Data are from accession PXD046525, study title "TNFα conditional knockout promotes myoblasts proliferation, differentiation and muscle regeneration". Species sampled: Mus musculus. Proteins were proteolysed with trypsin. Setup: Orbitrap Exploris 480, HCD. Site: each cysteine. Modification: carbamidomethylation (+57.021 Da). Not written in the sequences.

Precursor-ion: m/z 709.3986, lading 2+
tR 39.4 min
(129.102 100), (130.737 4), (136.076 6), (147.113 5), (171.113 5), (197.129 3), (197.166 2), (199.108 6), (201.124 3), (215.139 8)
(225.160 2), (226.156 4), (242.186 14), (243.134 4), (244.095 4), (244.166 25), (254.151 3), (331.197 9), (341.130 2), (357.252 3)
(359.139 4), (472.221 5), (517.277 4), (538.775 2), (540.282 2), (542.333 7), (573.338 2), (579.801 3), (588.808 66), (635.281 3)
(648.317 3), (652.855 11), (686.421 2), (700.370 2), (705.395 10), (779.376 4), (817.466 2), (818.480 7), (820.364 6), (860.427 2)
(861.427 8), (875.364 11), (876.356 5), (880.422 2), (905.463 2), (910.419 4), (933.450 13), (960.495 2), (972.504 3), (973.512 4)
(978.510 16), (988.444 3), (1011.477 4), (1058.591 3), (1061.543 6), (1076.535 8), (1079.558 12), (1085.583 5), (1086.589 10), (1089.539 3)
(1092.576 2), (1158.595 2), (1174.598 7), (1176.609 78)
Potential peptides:
* LKPTCLYGQLPK (confident, 99%)
Chemical formula: C65H108N16O17S | Matched intensity: 70% | Order not fixed by the main ion series: G8-Q9
Peak annotations: y1-18 = 129.102, immonium Y = 136.076, y1 = 147.113, internal-PT-28 = 171.113, internal-PT = 199.108, b2-17 = 225.160, y2-18 = 226.156, b2 = 242.186, y2 = 244.166, internal-PTC-18 = 341.130, y3 = 357.252, internal-PTC = 359.139, internal-PTCL = 472.221, y9^2 = 540.282, y5 = 542.333, y10-18^2 = 579.801, y10^2 = 588.808, y11^2 = 652.855, y6 = 705.395, y7 = 818.480, y8 = 978.510, b9 = 1061.543, y9 = 1079.558, y10-18 = 1158.595, y10 = 1176.609